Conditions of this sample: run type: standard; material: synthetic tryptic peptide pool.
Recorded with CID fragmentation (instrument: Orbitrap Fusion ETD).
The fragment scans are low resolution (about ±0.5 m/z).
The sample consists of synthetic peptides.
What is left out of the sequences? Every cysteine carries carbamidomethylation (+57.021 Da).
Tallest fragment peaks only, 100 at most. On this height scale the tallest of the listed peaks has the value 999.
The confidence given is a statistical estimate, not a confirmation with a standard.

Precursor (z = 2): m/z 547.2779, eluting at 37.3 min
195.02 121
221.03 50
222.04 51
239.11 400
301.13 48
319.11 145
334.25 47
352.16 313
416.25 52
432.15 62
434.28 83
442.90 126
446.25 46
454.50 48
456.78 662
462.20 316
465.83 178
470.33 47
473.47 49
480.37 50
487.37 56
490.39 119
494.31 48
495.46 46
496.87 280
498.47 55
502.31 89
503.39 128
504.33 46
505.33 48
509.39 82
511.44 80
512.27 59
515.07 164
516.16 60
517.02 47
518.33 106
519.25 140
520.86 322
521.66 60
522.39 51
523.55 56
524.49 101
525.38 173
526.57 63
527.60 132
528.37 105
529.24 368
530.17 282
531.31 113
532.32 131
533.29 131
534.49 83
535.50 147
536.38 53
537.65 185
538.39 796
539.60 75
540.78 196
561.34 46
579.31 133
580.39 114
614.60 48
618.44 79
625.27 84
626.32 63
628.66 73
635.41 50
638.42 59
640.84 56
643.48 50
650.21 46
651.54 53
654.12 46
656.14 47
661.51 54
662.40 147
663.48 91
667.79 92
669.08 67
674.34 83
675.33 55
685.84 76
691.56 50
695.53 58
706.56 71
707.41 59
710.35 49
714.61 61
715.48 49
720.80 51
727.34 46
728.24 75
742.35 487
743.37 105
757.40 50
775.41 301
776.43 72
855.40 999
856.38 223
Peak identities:
319.11,y2
432.15,y3
579.31,y4
742.35,y5
855.40,y6
496.87,y7 2+
239.11,b2
352.16,b3
662.40,b5
775.41,b6
456.78,b7 2+
301.13,y2-H2O
221.03,b2-H2O
334.25,b3-H2O
757.40,b6-H2O
538.39,prec-H2O 2+
743.37,y5 iso1
776.43,b6 iso1
856.38,y6 iso1
Matches:
- THLYFLHY 0.99
Mods: none
Theoretical neutral mass: 1092.5393 Da
Error: +1.8 ppm
Explained intensity: 42%
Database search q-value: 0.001
Precursor neutral mass: 1092.541 Da
Stretches of unproven order: none